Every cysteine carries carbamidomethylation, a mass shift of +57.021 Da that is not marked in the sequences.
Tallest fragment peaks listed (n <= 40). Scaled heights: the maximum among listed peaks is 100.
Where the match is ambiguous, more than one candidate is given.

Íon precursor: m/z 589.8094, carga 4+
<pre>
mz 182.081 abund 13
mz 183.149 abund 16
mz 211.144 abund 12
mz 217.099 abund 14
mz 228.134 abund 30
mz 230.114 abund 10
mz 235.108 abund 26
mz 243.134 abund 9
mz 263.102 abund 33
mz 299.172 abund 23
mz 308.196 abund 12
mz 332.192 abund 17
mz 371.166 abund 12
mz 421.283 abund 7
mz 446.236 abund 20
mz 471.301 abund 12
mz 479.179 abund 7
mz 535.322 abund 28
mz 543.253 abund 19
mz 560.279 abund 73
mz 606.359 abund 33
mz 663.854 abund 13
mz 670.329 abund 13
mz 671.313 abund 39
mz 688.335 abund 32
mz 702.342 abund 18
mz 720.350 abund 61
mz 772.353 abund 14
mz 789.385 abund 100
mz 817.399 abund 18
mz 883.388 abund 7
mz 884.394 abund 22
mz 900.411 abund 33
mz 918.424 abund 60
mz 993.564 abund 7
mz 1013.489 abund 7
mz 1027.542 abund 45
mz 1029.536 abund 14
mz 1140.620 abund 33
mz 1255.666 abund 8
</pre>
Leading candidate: FDTDKLPPILNALETQNNGQK
Reliability: 0.99
Also possible: nothing close
Modifications: none; Chemical formula: C103H166N28O35; Precursor error: +0.6 ppm; Bond coverage: 12 of 20; From protein: ATP synthase subunit beta (SMACR_04164, A0A8S8ZKG8); Order taken from the database: F1-D2, T3-D4, K5-L6, P8-I9, N11-L13, G19-K21
Fragment matches:
y7 789.385
y5 560.279
b6 720.350
y8 918.424
b9 1027.542
y6-NH3 671.313
b2 263.102
internal PPILNA 606.359
b10 1140.620
y8-H2O 900.411
y6 688.335
internal LN 228.134
internal PPILN 535.322
a2 235.108
internal LNA 299.172
y4 446.236
y5-NH3 543.253
b7 817.399
b6-H2O 702.342
y3 332.192
internal LP-CO 183.149
y7-NH3 772.353
internal LPP 308.196
internal LP 211.144
internal TQ 230.114
internal LE 243.134
y9-H2O 1013.489
internal LPPI 421.283
b4 479.179

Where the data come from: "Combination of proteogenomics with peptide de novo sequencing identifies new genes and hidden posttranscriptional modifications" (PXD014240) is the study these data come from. The sample was obtained from Sordaria macrospora. Protein digestion was performed with trypsin.